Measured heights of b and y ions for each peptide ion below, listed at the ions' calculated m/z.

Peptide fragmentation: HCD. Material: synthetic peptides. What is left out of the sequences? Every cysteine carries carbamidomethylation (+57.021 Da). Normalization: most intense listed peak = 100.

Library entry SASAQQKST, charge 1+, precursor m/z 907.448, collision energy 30
```
159.08 <29> = b2
246.11 <27> = b3
317.15 <37> = b4
335.19 <61> = y3
463.25 <45> = y4
573.26 <74> = b6
591.31 <18> = y5
662.35 <16> = y6
701.36 <27> = b7
749.38 <26> = y7
788.39 <100> = b8
```

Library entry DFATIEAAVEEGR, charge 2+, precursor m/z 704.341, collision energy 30
```
175.12 <5> = y1
232.14 <11> = y2
263.10 <53> = b2
334.14 <27> = b3
361.18 <9> = y3
435.19 <23> = b4
487.25 <1> = y9 2+
490.23 <18> = y4
548.27 <2> = b5
589.29 <23> = y5
660.33 <34> = y6
677.31 <3> = b6
731.37 <50> = y7
748.35 <2> = b7
819.39 <2> = b8
860.41 <100> = y8
973.49 <43> = y9
1074.54 <33> = y10
1145.58 <16> = y11
```

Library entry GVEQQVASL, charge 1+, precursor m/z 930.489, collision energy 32
```
157.10 <48> = b2
219.13 <18> = y2
286.14 <57> = b3
290.17 <6> = y3
389.24 <3> = y4
414.20 <71> = b4
517.30 <12> = y5
542.26 <100> = b5
641.33 <62> = b6
712.36 <23> = b7
```

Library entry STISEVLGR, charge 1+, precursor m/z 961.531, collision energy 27
```
175.12 <60> = y1
232.14 <12> = y2
302.17 <9> = b3
345.22 <21> = y3
389.20 <8> = b4
444.29 <100> = y4
518.25 <41> = b5
573.34 <8> = y5
617.31 <70> = b6
660.37 <9> = y6
730.40 <21> = b7
773.45 <10> = y7
787.42 <10> = b8
```